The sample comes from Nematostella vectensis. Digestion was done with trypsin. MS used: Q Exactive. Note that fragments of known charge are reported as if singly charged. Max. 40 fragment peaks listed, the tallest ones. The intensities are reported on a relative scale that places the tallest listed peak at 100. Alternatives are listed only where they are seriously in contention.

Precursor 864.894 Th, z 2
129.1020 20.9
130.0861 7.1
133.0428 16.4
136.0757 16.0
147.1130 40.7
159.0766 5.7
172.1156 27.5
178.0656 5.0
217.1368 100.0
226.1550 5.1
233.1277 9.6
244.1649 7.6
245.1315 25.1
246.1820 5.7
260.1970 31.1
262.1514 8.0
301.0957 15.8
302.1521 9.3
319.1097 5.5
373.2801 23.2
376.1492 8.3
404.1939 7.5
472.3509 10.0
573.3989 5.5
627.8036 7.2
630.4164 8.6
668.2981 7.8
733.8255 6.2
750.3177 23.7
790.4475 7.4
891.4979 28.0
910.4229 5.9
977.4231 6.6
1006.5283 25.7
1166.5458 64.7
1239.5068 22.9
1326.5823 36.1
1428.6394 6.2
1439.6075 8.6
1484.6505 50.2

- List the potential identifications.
  MLGTC[Carbamidomethyl]C[Carbamidomethyl]DTC[Carbamidomethyl]GTVLLK
Match probability: 99%

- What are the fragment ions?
  147.11 (y1 +K), 260.20 (y2 +L), 373.28 (y3 +L), 472.35 (y4 +V), 573.40 (y5 +T), 630.42 (y6 +G), 790.45 (y7 +C[Carbamidomethyl]), 891.50 (y8 +T), 1006.53 (y9 +D), 1166.55 (y10 +C[Carbamidomethyl]), 1326.58 (y11 +C[Carbamidomethyl]), 1484.65 (y13 +GT), 245.13 (b2 +ML), 302.15 (b3 +G), 129.10 (y1-H2O), 130.09 (y1-NH3), 733.83 (y13-H2O++), 217.14 (a2), 159.08 (internal GT), 133.04 (imm. C(cam))

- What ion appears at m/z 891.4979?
  m/z 891.4979 is due to y8, that is, the last 8 residues (TCGTVLLK), charge 1+.